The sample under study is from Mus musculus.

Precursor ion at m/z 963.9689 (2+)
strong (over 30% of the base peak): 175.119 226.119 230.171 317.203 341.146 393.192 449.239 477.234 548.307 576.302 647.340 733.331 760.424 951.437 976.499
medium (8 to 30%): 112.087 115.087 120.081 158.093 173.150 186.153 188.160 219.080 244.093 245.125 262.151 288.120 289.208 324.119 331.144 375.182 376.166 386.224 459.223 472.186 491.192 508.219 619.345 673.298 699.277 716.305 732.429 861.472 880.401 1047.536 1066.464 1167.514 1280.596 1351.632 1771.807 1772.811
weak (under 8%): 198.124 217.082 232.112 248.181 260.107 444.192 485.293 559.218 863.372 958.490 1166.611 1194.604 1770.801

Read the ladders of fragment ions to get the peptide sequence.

The 2+ precursor ion, m/z 963.9689, has neutral mass 1925.923 Da.

From the C-terminus, the y series, with water plus one proton (19.018) as its origin:
y1 175.119: +156.101 = R
y2 262.151: +87.032 = S
y3 393.192: +131.041 = M
y4 508.219: +115.027 = tentatively D
y6 733.331: +225.112 = a gap that may be P + Q (this step gives no order)
y7 880.401: +147.070 = F
y8 951.437: +71.036 = A
y9 1066.464: +115.027 = D
y10 1167.514: +101.050 = T
y11 1280.596: +113.082 = L/I
y12 1351.632: +71.036 = A
MH+ exceeds the last y ion by 575.30, corresponding to a gap (residues unknown)

b fragments, read from the N-terminus, starting with one proton (1.007):
b1 317.203: +316.196 = S with the terminal +229.16
b2 477.234: +160.031 = C(+57.02)
b3 576.302: +99.068 = V
b4 647.340: +71.038 = A
b5 760.424: +113.084 = L/I
b6 861.472: +101.048 = T
b7 976.499: +115.027 = D
b8 1047.536: +71.037 = A
b9 1194.604: +147.068 = F

What the steps support is (+229.16)-SC(+57.02)VALTDAF[225.112][115.027]MSR; they leave the rest open. Read L as L or I.

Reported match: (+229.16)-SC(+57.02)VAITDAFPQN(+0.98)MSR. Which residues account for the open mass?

- PQ: calculated 225.111, observed 225.112
- N(+0.98): calculated 115.027, observed 115.027
Calculated mass 1925.918 Da; observed 1925.923 Da.

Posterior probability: 0.99
What each peak is: 112.087 [immonium R-NH3] | 120.081 [immonium F] | 158.093 [y(1)-NH3+] | 175.119 [y(1)+] | 198.124 [PQ-CO internal] | 217.082 [TD internal] | 219.080 [MS internal] | 226.119 [PQ internal] | 230.171 [tag ion] | 232.112 [C(+57.02)V-CO internal] | 244.093 [QN(+0.98) internal] | 245.125 [y(2)-NH3+] | 260.107 [C(+57.02)V internal] | 262.151 [y(2)+] | 288.120 [TDA internal] | 289.208 [a(1)+] | 317.203 [b(1)+] | 331.144 [C(+57.02)VA internal] | 341.146 [PQN(+0.98) internal] | 375.182 [y(3)-H2O+] | 376.166 [y(3)-NH3+] | 393.192 [y(3)+] | 449.239 [a(2)+] | 459.223 [b(2)-H2O+] | 472.186 [PQN(+0.98)M internal] | 477.234 [b(2)+] | 491.192 [y(4)-NH3+] | 508.219 [y(4)+] | 548.307 [a(3)+] | 559.218 [PQN(+0.98)MS internal] | 576.302 [b(3)+] | 619.345 [a(4)+] | 647.340 [b(4)+] | 716.305 [y(6)-NH3+] | 732.429 [a(5)+] | 733.331 [y(6)+] | 760.424 [b(5)+] | 861.472 [b(6)+] | 863.372 [y(7)-NH3+] | 880.401 [y(7)+] | 951.437 [y(8)+] | 958.490 [b(7)-H2O+] | 976.499 [b(7)+] | 1047.536 [b(8)+] | 1066.464 [y(9)+] | 1166.611 [a(9)+] | 1167.514 [y(10)+] | 1194.604 [b(9)+] | 1280.596 [y(11)+] | 1351.632 [y(12)+]